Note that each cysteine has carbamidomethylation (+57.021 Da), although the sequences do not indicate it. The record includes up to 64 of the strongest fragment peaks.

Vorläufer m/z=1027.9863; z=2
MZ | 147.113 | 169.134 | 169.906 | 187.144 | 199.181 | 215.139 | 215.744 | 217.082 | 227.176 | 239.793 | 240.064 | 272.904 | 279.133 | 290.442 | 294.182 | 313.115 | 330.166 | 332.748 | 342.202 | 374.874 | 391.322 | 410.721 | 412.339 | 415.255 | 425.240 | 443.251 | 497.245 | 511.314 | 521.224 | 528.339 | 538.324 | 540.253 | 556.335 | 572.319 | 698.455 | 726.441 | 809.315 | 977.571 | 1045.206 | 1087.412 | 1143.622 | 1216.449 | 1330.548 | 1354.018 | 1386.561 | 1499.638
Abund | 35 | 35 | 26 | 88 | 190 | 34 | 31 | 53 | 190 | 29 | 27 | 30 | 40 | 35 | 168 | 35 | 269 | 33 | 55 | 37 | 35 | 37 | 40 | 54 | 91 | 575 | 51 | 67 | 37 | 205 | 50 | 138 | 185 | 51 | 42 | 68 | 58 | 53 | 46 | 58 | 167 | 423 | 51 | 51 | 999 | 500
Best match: LLTDILGIEDYN(-17.03)GDMDFK
ID confidence: moderate
Neutral mass: 2053.958 Da
Peak identities:
  147.113 y1
  294.182 y2
  540.253 y4
  809.315 y7
  1087.412 y9
  1216.449 y10
  1386.561 y12
  1499.638 y13
  227.176 b2
  443.251 b4
  556.335 b5
  726.441 b7
  425.240 b4-H2O
  538.324 b5-H2O
  199.181 a2
  415.255 a4
  528.339 a5
  187.144 internal LT-CO
  215.139 internal LT
  217.082 internal TD
  330.166 internal LTD
  342.202 internal DIL
  521.224 internal IEDY

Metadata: The specimen is from Mus musculus. Desthiobiotinylated in vitro transcribed RNA probes on streptavidin beads incubated with differentiated CAD or N2a cell lysate; eluates TCA-precipitated, microwave-assisted trypsin digestion; nanoAcquity UPLC with Q Exactive, HCD; MaxQuant label-free. Recorded for this sample: material: RNA pull-down eluate from differentiated neuronal cell lysate; extract: desthiobiotinylated RNA affinity purification. Protein cleavage by trypsin. MS/MS acquired on Q Exactive HF. These are deconvoluted peaks, so an ion of higher charge, the precursor included, can appear at its 1+ m/z.